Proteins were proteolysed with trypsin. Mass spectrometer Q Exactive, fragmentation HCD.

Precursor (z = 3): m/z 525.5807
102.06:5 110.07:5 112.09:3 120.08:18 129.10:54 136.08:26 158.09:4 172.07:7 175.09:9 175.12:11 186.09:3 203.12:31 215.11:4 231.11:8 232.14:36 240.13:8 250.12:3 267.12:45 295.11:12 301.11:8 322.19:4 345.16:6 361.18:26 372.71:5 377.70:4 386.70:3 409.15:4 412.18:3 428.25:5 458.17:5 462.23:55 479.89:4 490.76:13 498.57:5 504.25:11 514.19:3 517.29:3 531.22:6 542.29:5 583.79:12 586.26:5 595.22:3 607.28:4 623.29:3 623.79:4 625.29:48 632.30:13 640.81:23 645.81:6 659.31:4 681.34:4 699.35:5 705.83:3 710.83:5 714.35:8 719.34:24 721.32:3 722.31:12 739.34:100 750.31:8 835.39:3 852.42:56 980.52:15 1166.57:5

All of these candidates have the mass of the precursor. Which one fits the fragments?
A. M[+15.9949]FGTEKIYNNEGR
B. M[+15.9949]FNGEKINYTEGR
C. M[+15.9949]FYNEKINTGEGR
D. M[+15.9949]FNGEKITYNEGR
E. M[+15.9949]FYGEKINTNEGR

Answer: B
b and y ions that find a matching peak: 6 for A, 16 for B, 6 for C, 14 for D and 6 for E.

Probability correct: 0.99
Matched peaks: 102.06 imm. E | 112.09 imm. R-NH3 | 120.08 imm. F | 136.08 imm. Y | 158.09 y1-NH3 | 172.07 NG internal | 175.12 y1 | 215.11 y2-NH3 | 231.11 b2-CH4SO | 232.14 y2 | 267.12 a2 | 295.11 b2 | 301.11 NGE internal | 345.16 b3-CH4SO | 361.18 y3 | 409.15 b3 | 428.25 GEKI internal | 462.23 y4 | 490.76 y8++ | 504.25 parent-CH4SO+++ | 531.22 b5-CH4SO | 583.79 y10++ | 595.22 b5 | 607.28 y5-H2O | 625.29 y5 | 632.30 y11-NH3++ | 640.81 y11++ | 659.31 b6-CH4SO | 705.83 y12-NH3++ | 714.35 y12++ | 721.32 y6-H2O | 722.31 y6-NH3 | 739.34 y6 | 835.39 y7-NH3 | 852.42 y7 | 980.52 y8 | 1166.57 y10